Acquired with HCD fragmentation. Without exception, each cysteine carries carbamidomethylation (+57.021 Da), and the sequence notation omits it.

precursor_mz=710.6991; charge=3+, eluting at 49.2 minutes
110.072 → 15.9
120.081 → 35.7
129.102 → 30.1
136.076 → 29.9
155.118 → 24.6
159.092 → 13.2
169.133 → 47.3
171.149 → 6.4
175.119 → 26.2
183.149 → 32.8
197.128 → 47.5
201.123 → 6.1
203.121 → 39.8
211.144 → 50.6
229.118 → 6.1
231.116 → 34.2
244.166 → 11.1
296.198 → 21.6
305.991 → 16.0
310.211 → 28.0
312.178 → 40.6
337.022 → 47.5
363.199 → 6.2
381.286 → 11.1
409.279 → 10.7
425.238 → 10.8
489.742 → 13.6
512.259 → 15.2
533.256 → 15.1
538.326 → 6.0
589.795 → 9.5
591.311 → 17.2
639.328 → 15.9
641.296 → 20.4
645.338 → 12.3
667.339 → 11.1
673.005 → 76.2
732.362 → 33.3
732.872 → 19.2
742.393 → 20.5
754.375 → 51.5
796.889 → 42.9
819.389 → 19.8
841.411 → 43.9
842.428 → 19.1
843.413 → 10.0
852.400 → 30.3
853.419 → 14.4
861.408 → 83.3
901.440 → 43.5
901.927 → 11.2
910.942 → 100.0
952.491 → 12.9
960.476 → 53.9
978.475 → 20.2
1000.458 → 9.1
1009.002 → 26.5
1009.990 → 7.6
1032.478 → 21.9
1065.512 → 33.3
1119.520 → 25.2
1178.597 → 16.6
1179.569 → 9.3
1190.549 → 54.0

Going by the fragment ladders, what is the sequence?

The precursor at m/z 710.6991, charge 3+, has a neutral mass of 2129.075 Da.

y ions: C-terminus first, starting mass water plus a proton (19.018):
y1 175.119: +156.101 = R
y2 312.178: +137.059 = H
y4 512.259: +200.081 = a gap consistent with A + E
y5 641.296: +129.037 = E
y6 754.375: +113.079 = L/I
y7 841.411: +87.036 = S
y8 978.475: +137.064 = H
y9 1065.512: +87.037 = S
y10 1178.597: +113.085 = L/I
How far from the last y ion to MH+? 951.49 = a gap that this step does not resolve

b ladder, read from the N-terminal end, beginning with a proton (1.007):
b2 211.144: +210.137 = a gap consistent with L/I + P
b3 310.211: +99.067 = V
b4 409.279: +99.068 = V
b5 538.326: +129.047 = E
b? 853.419: +315.093 = a gap that this step does not resolve
b? 952.491: +99.072 = V

Sequence with mass gaps: <210.137>VVE<315.093>VLSHSLE<200.081>HR. L is written for L/I.

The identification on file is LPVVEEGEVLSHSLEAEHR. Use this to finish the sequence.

LP accounts for the 210.137 gap (calc. 210.137).
EGE accounts for the 315.093 gap (calc. 315.107).
AE accounts for the 200.081 gap (calc. 200.080).
Its calculated mass is 2129.075 Da, and the precursor gives 2129.075.

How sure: confident
Peak assignments:
110.072  H immonium
169.133  PV-28 internal
175.119  y1
183.149  a2
197.128  PV internal
201.123  LS internal
211.144  b2
229.118  VE internal
296.198  PVV internal
310.211  b3
312.178  y2
381.286  a4
409.279  b4
425.238  PVVE internal
489.742  y8^2
512.259  y4
533.256  y9^2
538.326  b5
589.795  y10^2
639.328  y11^2
641.296  y5
645.338  b12^2
673.005  y18^3
732.362  y13^2
754.375  y6
796.889  y14^2
841.411  y7
852.400  y15-18^2
853.419  b8
861.408  y15^2
901.927  y16-18^2
910.942  y16^2
952.491  b9
960.476  y17^2
978.475  y8
1009.002  y18^2
1065.512  y9
1178.597  y10